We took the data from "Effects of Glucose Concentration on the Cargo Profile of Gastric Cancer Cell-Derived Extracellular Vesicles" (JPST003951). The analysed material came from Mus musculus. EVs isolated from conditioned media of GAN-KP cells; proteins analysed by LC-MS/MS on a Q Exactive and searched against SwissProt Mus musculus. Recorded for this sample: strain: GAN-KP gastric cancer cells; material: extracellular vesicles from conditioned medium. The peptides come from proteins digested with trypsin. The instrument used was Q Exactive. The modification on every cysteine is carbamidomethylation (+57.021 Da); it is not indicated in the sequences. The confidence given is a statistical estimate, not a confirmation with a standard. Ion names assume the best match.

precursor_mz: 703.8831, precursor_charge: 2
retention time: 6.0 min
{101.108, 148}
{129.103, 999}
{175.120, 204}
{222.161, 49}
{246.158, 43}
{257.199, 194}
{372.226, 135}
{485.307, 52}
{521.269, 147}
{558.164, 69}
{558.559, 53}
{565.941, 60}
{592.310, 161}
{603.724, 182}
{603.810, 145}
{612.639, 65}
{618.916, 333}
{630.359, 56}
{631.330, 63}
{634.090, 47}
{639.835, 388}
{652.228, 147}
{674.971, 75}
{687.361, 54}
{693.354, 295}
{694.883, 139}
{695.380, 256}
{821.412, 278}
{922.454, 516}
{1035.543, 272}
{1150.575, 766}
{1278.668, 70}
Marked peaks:
ion	m/z
y1 +R	175.120
y2 +A	246.158
y5 +SST	521.269
y6 +A	592.310
y7 +T	693.354
y8 +Q	821.412
y9 +T	922.454
y10 +L	1035.543
y11 +D	1150.575
y12 +K	1278.668
y12^2	639.835
b2 +KK	257.199
b3 +D	372.226
b4 +L	485.307
y12-NH3^2	631.330
a1	101.108
prec-H2O^2	694.883
prec-NH3^2	695.380
ID: KKDLTQTASSTAR
How sure: almost certain, 99%
PTMs: none
Error: -0.6 ppm
Bonds covered: 10 of 12
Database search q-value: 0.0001
From protein: Myoferlin (Myof, Q69ZN7)
Position in protein: 1015-1027
Measured neutral mass: 1405.752 Da
Order not shown by the fragments: S9-T11